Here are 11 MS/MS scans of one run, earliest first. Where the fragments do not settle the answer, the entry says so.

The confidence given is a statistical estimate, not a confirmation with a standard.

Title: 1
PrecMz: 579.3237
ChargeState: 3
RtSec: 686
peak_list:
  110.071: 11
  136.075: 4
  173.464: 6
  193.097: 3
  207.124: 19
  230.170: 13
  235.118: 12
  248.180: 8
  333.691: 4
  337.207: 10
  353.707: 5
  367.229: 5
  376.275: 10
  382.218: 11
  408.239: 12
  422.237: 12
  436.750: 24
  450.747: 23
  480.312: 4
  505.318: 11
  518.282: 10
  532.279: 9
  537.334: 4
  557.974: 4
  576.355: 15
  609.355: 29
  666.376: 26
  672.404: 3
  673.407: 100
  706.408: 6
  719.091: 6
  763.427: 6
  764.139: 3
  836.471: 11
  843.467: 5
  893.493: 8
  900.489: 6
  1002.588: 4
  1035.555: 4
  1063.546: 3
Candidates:
  [TMT6plex]-HLE[Carbamidomethyl]PHYPAEK[TMT6plex] - less likely
  [TMT6plex]-HLEPH[Carbamidomethyl]YPAEK[TMT6plex] - less likely
The site of the modification is ambiguous.
Measured neutral mass: 1734.949 Da
Annotated peaks, assuming the first: 673.407 y4, 666.376 b3, 450.747 b5^2+, 207.124 internal PH-CO, 576.355 y3, 230.170 whole tag, 235.118 internal PH, 110.071 immonium H, 505.318 y2, 836.471 y5, 382.218 b4^2+, 337.207 y4^2+, 376.275 y1, 532.279 b6^2+, 900.489 b5, 763.427 b4, 367.229 b1, 480.312 b2, 136.075 immonium Y, 333.691 b3^2+, 1035.555 a6, 1063.546 b6

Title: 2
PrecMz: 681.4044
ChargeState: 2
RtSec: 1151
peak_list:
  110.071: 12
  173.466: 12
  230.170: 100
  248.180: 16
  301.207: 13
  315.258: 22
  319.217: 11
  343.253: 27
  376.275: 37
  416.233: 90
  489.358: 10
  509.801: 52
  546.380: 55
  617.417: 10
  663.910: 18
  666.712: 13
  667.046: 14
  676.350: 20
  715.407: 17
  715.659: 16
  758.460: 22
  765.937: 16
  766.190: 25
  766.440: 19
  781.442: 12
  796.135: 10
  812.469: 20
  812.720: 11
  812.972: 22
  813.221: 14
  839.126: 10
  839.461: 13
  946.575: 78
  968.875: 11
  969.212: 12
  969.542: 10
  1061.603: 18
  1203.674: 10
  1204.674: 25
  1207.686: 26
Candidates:
  [TMT6plex]-AN[Deamidated]SLEQLK[TMT6plex] - almost certain
Mass error: -1.9 ppm
Backbone bonds with an ion: 5 of 7
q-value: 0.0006
Organism: Chaetomium thermophilum
Measured neutral mass: 1360.794 Da
Annotated peaks: 230.170 whole tag, 416.233 b2, 946.575 y6, 376.275 y1, 1061.603 y7, 301.207 b1, 489.358 y2, 617.417 y3

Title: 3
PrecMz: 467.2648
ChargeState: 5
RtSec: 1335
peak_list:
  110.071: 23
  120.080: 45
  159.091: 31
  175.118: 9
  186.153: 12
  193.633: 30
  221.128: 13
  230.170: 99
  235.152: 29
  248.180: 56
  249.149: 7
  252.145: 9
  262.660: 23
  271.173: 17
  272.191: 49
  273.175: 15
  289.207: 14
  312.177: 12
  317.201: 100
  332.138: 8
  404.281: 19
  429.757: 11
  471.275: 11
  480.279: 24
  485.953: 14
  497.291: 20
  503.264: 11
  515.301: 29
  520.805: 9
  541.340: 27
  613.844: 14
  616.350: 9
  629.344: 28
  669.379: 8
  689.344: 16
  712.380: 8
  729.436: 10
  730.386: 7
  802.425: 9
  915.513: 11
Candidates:
  [TMT6plex]-VTGWTLAYYLWLALLYR isolated at M+1 - less likely
  [TMT6plex]-QMPALYSLGLTNIVSRPSR - less likely
More than one peptide fits the precursor and some of the fragments.
Measured neutral mass: 2331.288 Da (M+1 peak)
Annotated peaks, assuming the first: 230.170 whole tag, 159.091 immonium W, 175.118 y1

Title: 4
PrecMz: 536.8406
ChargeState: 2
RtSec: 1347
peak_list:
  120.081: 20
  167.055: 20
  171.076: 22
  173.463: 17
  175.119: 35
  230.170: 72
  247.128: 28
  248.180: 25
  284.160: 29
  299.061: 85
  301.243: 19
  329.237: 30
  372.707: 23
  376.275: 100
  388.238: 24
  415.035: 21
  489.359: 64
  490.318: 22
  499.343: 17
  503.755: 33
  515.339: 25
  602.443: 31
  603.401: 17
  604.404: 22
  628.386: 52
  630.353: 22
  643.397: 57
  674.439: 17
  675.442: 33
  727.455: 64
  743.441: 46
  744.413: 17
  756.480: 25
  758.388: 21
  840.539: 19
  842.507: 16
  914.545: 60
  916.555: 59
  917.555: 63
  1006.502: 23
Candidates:
  [TMT6plex]-VLGEVIGR isolated at M+1 - almost certain
Backbone bonds with an ion: 7 of 7
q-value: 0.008
Organism: Chaetomium thermophilum
Measured neutral mass: 1071.667 Da (M+1 peak)
Annotated peaks: 230.170 whole tag, 727.455 b5, 628.386 b4, 743.441 y7, 175.119 y1, 329.237 b1, 630.353 y6, 840.539 b6, 301.243 a1, 499.343 b3

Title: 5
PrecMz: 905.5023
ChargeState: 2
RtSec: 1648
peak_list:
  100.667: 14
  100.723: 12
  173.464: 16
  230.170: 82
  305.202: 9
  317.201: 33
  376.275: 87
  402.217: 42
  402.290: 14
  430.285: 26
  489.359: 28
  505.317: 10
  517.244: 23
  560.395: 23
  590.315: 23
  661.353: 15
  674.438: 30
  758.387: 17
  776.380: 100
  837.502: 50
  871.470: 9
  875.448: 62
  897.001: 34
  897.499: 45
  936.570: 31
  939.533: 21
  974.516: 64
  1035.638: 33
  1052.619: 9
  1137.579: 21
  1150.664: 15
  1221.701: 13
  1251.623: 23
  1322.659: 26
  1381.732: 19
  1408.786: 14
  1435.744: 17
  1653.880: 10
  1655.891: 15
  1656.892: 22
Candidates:
  [TMT6plex]-GN[Deamidated]DLQIGTYLEK[TMT6plex] - almost certain
Mass error: -1.4 ppm
Backbone bonds with an ion: 6 of 11
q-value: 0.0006
Organism: Chaetomium thermophilum
Measured neutral mass: 1808.990 Da
Annotated peaks: 376.275 y1, 230.170 whole tag, 402.217 b2, 517.244 b3, 939.533 y6, 758.387 b5, 1408.786 y10, 505.317 y2, 1052.619 y7, 871.470 b6

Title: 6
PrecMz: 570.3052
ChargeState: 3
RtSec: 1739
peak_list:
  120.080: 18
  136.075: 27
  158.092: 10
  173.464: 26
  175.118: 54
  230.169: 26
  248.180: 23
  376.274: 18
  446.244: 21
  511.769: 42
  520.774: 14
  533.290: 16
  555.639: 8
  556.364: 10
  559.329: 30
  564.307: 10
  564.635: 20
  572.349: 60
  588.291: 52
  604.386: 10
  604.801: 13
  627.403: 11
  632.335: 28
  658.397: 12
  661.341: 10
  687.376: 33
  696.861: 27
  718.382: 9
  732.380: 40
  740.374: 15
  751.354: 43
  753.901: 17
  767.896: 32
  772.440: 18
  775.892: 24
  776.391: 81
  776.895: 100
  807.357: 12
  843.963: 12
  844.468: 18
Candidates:
  [TMT6plex]-SELVNIDDAIAAAR with a sodium ion in place of a proton (+21.982 Da); the site is not settled - highly likely
Organism: Chaetomium thermophilum
Measured neutral mass: 1707.894 Da
Annotated peaks: 572.349 y6, 175.118 y1, 687.376 y7, 559.329 b3, 632.335 y12^2+, 696.861 y13^2+, 230.169 whole tag, 446.244 b2, 772.440 b5, 807.357 y8-NH3, 658.397 b4, 564.307 p-H2O^3+, 158.092 y1-NH3

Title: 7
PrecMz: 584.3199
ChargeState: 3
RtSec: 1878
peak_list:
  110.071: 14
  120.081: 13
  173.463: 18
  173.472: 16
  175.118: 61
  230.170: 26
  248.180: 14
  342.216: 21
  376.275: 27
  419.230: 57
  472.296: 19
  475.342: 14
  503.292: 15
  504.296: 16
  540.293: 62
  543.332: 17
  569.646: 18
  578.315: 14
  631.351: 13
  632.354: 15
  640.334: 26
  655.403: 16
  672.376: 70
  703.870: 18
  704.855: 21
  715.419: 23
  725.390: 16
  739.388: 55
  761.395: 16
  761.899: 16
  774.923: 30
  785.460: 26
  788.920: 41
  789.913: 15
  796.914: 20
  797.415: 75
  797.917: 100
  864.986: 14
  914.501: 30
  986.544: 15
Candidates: not identified
Measured neutral mass: 1749.938 Da

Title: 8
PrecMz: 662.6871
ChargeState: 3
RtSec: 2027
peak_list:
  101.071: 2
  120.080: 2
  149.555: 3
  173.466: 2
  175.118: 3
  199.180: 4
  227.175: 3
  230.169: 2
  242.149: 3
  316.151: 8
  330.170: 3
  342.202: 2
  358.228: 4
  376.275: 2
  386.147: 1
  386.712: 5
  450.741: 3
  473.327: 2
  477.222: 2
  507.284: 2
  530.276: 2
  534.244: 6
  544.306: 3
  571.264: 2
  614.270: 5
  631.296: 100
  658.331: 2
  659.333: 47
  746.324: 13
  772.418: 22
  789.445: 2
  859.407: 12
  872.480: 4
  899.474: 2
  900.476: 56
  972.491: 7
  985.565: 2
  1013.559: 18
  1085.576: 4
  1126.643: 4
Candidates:
  [TMT6plex]-QWDIQILLDPGAC[Carbamidomethyl]AR isolated at M+1 - almost certain
Backbone bonds with an ion: 12 of 14
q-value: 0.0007
Organism: Chaetomium thermophilum
Measured neutral mass: 1985.039 Da (M+1 peak)
Annotated peaks: 631.296 y6, 900.476 b5, 659.333 b3, 772.418 b4, 1013.559 b6, 746.324 y7, 859.407 y8, 316.151 y6^2+, 972.491 y9, 534.244 y5, 614.270 y6-NH3, 199.180 internal IL-CO, 872.480 a5, 1085.576 y10, 1126.643 b7, 358.228 b1, 175.118 y1, 227.175 internal IL, 242.149 internal IQ, 544.306 b2, 101.071 immonium Q, 477.222 y4, 230.169 whole tag, 342.202 internal LLD, 985.565 a6, 386.147 internal PGAC[Carbamidomethyl]

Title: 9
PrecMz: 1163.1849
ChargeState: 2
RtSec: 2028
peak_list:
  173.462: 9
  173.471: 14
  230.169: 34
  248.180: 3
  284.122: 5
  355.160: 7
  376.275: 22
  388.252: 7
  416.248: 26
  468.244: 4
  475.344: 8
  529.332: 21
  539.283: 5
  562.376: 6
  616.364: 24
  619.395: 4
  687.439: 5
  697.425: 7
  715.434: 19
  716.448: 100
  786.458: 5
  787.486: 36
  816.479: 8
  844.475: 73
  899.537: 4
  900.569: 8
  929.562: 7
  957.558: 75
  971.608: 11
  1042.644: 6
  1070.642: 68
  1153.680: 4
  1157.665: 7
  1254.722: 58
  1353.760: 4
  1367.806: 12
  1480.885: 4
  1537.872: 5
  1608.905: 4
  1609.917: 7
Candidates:
  [TMT6plex]-WLSVEILPGEAIAPGSVK[TMT6plex] isolated at M+1 - almost certain
Backbone bonds with an ion: 16 of 17
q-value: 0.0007
Organism: Chaetomium thermophilum
Measured neutral mass: 2324.355 Da (M+1 peak)
Annotated peaks: 716.448 y5, 957.558 b6, 844.475 b5, 1070.642 b7, 1254.722 y11, 787.486 y6, 230.169 whole tag, 416.248 b1, 616.364 b3, 376.275 y1, 529.332 b2, 715.434 b4, 1367.806 y12, 971.608 y8, 475.344 y2, 900.569 y7, 816.479 a5, 929.562 a6, 355.160 internal PGEA, 1609.917 b13 M+1, 1157.665 y10, 697.425 b4-H2O, 388.252 a1, 562.376 y3, 1042.644 a7, 687.439 a4, 1537.872 b12, 284.122 internal PGE, 539.283 internal PGEAIA, 1480.885 y13, 1608.905 b13, 1153.680 p-H2O^2+, 1353.760 b10, 619.395 y4, 468.244 internal PGEAI

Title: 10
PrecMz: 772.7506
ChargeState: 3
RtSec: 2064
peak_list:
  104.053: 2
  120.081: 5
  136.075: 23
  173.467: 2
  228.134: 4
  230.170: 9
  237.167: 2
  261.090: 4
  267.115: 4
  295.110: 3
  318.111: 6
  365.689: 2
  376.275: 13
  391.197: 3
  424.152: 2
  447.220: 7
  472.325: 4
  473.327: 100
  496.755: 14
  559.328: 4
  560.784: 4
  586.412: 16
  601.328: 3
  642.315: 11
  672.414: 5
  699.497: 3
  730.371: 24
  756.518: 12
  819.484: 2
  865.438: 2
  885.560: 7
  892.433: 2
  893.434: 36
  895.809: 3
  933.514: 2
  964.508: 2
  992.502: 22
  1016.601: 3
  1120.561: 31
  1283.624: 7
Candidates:
  [TMT6plex]-ANWEYVQYM[Oxidation]EGLLPK[TMT6plex] isolated at M+1 - highly likely
Backbone bonds with an ion: 12 of 14
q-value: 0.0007
Organism: Chaetomium thermophilum
Measured neutral mass: 2315.230 Da (M+1 peak)
Annotated peaks: 473.327 y2, 893.434 b5, 1120.561 b7, 730.371 b4, 136.075 immonium Y, 992.502 b6, 586.412 y3, 376.275 y1, 756.518 y5, 230.170 whole tag, 1283.624 b8, 885.560 y6, 228.134 internal VQ, 601.328 b3, 699.497 y4, 391.197 internal YVQ, 237.167 y2^2+, 104.053 immonium M, 964.508 a6, 865.438 a5

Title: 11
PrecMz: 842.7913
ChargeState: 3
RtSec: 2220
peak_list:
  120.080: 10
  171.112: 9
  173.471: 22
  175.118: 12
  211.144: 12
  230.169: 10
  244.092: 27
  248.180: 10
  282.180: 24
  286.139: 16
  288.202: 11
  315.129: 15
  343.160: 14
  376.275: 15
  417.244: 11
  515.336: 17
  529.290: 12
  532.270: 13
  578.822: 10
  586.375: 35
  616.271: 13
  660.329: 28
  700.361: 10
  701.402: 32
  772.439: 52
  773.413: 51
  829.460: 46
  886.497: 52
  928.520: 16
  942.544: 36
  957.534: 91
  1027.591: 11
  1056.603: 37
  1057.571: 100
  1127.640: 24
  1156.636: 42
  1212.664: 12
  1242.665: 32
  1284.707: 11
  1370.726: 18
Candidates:
  [TMT6plex]-TLAAN[Deamidated]AGLDVQDAVALLQDELR - almost certain
Mass error: -0.8 ppm
Backbone bonds with an ion: 19 of 21
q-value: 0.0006
Organism: Chaetomium thermophilum
Measured neutral mass: 2525.352 Da
Annotated peaks: 1057.571 b9, 957.534 y8, 772.439 b6, 886.497 y7, 773.413 y6, 829.460 b7, 1156.636 b10, 1056.603 y9, 942.544 b8, 586.375 b4, 701.402 b5, 1242.665 y11, 660.329 y5, 244.092 internal QD, 1127.640 y10, 1370.726 y12, 515.336 b3, 286.139 internal GLD, 315.129 internal QDA, 343.160 internal DVQ, 532.270 y4, 175.118 y1, 417.244 y3, 288.202 y2, 1284.707 b11, 230.169 whole tag, 171.112 internal GL

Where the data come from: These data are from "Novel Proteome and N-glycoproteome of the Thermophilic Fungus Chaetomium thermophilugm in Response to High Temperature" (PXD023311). The origin of the sample is Thermochaetoides thermophila. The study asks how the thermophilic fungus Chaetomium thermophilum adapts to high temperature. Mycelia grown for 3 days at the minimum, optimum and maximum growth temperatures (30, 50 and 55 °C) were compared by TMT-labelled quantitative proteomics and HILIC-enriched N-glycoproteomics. Experimental condition: strain: CGMCC 3.17990; material: mycelium; medium: CCM medium; time: 3 days growth; temperature: 30, 50 and 55 °C mixed in one TMT set; fraction: 13. Enzyme used for proteolysis: trypsin. Fragment spectra were generated by HCD and measured on Q Exactive Plus.